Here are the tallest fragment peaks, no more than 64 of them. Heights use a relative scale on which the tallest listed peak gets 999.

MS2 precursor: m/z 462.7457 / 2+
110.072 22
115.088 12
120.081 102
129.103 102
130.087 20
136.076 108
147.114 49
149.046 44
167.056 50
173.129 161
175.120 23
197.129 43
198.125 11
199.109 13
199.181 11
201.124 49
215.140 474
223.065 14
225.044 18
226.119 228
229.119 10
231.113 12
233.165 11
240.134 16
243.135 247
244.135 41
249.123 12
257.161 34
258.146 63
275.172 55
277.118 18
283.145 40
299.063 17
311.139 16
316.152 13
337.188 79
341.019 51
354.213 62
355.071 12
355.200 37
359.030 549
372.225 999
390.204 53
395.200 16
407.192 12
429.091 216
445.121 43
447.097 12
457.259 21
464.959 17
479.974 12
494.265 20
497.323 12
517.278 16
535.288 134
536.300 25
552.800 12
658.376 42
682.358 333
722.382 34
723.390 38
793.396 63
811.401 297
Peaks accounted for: 120.081: immonium F | 129.103: y1-H2O | 130.087: y1-NH3 | 136.076: immonium Y | 147.114: y1 | 198.125: internal PQ-CO | 215.140: a2 | 226.119: internal PQ | 243.135: b2 | 249.123: internal EF-CO | 257.161: y2-H2O | 258.146: y2-NH3 | 275.172: y2 | 277.118: internal EF | 283.145: internal FY-CO | 311.139: internal FY | 354.213: y3-H2O | 355.200: y3-NH3 | 372.225: y3 | 390.204: b3 | 517.278: y4-H2O | 535.288: y4 | 682.358: y5 | 793.396: y6-H2O | 811.401: y6
Candidates:
#1 IEFYPQK 99%
Formula: C45H65N9O12; Bonds covered: 6 of 6; Protein: Neuronal-specific septin-3 (SEPTIN3, Q9UH03); Protein's organism: Homo sapiens; Observed mass: 923.477 Da

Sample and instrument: The biological material was derived from Homo sapiens. Spectra were acquired by HCD fragmentation.